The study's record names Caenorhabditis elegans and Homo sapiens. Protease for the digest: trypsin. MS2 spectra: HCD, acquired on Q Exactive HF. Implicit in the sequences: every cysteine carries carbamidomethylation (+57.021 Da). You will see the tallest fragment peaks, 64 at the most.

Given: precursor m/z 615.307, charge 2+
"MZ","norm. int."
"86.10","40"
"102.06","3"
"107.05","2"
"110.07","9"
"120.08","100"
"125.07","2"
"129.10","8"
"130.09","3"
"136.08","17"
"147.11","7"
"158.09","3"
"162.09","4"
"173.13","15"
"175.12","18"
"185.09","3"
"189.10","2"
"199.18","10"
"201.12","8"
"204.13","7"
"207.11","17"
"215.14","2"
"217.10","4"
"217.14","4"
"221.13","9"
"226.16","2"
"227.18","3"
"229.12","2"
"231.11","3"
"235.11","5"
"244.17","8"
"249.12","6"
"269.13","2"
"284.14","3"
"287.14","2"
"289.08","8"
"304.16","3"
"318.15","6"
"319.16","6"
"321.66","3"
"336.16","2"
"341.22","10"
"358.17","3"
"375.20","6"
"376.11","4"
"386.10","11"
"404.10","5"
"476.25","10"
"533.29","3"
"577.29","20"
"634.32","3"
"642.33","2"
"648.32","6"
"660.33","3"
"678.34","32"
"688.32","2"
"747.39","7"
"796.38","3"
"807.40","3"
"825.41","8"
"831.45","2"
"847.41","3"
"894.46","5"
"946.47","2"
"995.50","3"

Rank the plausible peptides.
FSTFVDTLN(deam)GK
ID confidence: 99%

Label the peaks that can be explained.
86.10 [Imm-L/I] | 120.08 [Imm-F] | 129.10 [y1-H2O] | 130.09 [y1-NH3] | 147.11 [y1] | 201.12 [internal LN(deam)-CO] | 204.13 [y2] | 207.11 [a2] | 215.14 [internal TL] | 217.10 [b2-H2O] | 221.13 [internal TF-CO] | 229.12 [internal LN(deam)] | 231.11 [internal TF-H2O] | 235.11 [b2] | 249.12 [internal TF] | 318.15 [b3-H2O] | 319.16 [y3] | 336.16 [b3] | 533.29 [y5] | 648.32 [y6] | 747.39 [y7] | 894.46 [y8] | 995.50 [y9]

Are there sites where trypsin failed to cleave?
Missed sites: 0.

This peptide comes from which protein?
26S proteasome non-ATPase regulatory subunit 4 (rpn-10, O61742, Caenorhabditis elegans), residues 155 to 165.

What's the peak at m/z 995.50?
mz=995.50; ion=y9; description=the last 9 residues (TFVDTLNGK), charge 1+